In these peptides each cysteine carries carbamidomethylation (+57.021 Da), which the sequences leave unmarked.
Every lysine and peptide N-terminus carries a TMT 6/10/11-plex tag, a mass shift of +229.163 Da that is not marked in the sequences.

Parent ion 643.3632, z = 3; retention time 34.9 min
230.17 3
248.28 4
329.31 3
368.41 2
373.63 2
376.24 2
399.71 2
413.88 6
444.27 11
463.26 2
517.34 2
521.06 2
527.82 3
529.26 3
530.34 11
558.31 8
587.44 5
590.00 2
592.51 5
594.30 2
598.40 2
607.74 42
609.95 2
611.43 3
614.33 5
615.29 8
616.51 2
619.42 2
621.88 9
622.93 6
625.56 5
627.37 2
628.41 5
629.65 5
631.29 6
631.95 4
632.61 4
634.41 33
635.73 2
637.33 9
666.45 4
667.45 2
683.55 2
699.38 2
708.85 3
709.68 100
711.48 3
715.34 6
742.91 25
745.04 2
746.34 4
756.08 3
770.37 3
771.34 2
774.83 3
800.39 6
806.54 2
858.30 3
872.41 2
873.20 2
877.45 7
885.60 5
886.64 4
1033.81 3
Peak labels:
b1 329.31
y3 or b2 444.27
y10²⁺ 530.34
y12²⁺ 607.74
precursor-H2O³⁺ 637.33
b5 715.34
y15²⁺ or b14²⁺ 742.91
y7-H2O 770.37
y16²⁺ 800.39
b16²⁺ 877.45
Potential peptides:
  VN[+0.9840]SLAPGAISGTEGLRR [about even, 60%]

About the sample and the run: The sample originates from Mus musculus. Recorded for this sample: material: liver; strain: Collaborative Cross inbred strains (mixed); mixed: 10 Collaborative Cross mice of both sexes plus pooled reference channel. The proteins had been digested by trypsin. Instrument = Orbitrap Fusion Lumos; fragmentation = CID. Fragment m/z values are accurate only to about 0.5.